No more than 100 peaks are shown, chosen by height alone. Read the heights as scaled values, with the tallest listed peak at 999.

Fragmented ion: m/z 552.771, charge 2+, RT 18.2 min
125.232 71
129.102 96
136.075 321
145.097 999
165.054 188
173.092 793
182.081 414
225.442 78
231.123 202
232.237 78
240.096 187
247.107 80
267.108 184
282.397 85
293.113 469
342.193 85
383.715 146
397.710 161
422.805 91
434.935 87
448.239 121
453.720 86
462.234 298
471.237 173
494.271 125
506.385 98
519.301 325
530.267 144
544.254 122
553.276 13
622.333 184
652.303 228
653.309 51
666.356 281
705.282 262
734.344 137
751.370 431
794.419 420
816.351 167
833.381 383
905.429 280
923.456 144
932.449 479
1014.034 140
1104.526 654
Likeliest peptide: TAVKHEQEY
Confidence in the match: almost certain, 99%
Monoisotopic mass: 1103.5247 Da | Bonds covered: 6 of 8 | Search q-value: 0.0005 | Precursor neutral mass: 1103.527 Da
Interpreted peaks: 136.075: immonium Y; 145.097: a2; 173.092: b2; 182.081: y1; 267.108: internal-HE; 293.113: y2-18; 397.710: b7^2; 453.720: b8-17^2; 462.234: b8^2; 494.271: internal-VKHE; 519.301: b5-18; 544.254: p-17^2; 666.356: b6; 705.282: y5; 794.419: b7; 816.351: y6-17; 833.381: y6; 923.456: b8; 932.449: y7; 1104.526: p

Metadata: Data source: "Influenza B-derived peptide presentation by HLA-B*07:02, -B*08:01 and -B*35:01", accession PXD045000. Sample organism: Homo sapiens. Sample details: strain: C1R.B*35:01; material: B-lymphoblastoid cells; genotype: transfected with HLA-B*35:01; treatment: uninfected; extract: HLA class I peptides immunopurified with W6/32 antibody; fraction: pool 4. No protease was used to prepare these peptides. Acquisition instrument: Q Exactive.